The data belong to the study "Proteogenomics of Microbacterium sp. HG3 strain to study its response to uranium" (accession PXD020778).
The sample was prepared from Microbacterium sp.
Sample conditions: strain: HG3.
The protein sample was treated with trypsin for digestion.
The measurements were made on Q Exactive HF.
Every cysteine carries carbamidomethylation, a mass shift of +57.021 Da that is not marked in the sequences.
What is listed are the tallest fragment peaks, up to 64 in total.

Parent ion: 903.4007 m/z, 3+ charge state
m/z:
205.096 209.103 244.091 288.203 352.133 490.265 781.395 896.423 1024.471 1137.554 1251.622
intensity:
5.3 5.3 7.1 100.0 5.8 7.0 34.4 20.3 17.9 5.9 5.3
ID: GFM[Oxidation]M[Oxidation]TAHAYTADQNLQDGPHSDLR (0.90)
Chemical formula: C113H170N34O40S2; Calculated monoisotopic mass: 2707.1755 Da; Intensity explained: 100%; Backbone bonds with an ion: 9 of 23; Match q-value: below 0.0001
Peak identities:
288.20,y2
490.27,y4
781.40,y7
896.42,y8
1024.47,y9
1137.55,y10
1251.62,y11
205.10,b2
352.13,b3
209.10,AH internal
244.09,DQ internal